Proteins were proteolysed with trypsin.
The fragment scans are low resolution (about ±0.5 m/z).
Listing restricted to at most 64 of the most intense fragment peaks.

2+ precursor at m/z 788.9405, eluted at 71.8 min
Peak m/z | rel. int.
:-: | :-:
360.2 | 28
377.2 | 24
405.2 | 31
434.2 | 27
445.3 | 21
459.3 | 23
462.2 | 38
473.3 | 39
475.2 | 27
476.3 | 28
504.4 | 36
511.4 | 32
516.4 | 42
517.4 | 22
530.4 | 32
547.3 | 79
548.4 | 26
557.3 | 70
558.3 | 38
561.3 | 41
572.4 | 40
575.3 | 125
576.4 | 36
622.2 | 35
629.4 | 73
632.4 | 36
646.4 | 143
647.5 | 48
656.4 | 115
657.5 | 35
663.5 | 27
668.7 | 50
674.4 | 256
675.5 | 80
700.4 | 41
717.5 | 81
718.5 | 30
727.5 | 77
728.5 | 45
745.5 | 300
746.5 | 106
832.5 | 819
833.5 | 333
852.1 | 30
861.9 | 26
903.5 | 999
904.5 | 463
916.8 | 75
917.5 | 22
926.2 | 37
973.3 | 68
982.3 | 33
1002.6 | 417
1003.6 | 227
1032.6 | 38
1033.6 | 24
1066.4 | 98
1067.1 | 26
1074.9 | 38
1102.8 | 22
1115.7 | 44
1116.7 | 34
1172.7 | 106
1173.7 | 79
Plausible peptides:
#1 GIAYGLVAPLFEQAK	firm, 99%
PTMs: none; Elemental formula: C75H117N17O20; Mass error: +0.2 ppm; Intensity explained: 80%; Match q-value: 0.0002; Precursor neutral mass: 1575.866 Da
Annotated peaks: y8 (903.5), y7 (832.5), y8 M+1 (904.5), y9 (1002.6), y7 M+1 (833.5), b8 (745.5), b7 (674.4), y9 M+1 (1003.6), a7 (646.4), b6 (575.3), b7-H2O (656.4), y11 (1172.7), b8 M+1 (746.5), a8 or y6-H2O (717.5), b7 M+1 (675.5), a6 (547.3), y11 M+1 (1173.7), b8-H2O (727.5), b6-H2O (557.3), b8-H2O M+1 (728.5), y10 (1115.7), b5 (462.2), b6 M+1 (576.4), b7-H2O M+1 (657.5), y10 M+1 (1116.7), b4 (405.2), y4 (475.2), a5 (434.2), a4 (377.2), b11 (1102.8)